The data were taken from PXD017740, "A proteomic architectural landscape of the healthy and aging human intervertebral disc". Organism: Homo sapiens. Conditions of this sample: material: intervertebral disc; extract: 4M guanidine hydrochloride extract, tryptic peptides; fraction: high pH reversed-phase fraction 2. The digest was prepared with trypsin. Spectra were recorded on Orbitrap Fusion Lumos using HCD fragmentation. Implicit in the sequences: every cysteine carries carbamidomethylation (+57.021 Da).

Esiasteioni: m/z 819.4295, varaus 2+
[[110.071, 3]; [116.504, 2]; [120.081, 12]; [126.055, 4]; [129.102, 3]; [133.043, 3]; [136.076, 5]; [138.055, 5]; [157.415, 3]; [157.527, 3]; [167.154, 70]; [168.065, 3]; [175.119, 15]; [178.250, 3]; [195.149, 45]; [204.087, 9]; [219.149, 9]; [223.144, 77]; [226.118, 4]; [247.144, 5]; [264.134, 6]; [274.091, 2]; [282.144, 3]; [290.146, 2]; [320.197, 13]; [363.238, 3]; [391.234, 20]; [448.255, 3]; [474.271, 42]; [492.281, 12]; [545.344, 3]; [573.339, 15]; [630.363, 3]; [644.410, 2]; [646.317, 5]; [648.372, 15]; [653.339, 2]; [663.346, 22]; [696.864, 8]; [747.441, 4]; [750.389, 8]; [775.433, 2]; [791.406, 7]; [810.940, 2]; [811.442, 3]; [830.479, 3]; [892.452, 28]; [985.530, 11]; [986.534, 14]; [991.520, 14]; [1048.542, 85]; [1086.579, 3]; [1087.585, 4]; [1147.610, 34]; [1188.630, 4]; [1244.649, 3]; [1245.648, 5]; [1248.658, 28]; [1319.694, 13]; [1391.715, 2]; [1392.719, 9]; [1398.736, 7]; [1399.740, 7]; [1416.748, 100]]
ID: FVFGTTPEDILRN(+0.98)K [0.35]; else something unlisted [0.65]
Observed mass: 1636.844 Da
Assigned peaks:
imm F	120.08
y8	985.53
a2	219.15
b7	750.39
b2	247.14
y9 isotope	1087.59
y1-H2O	129.10
y11	1244.65
y9	1086.58
y5	644.41
y12	1391.72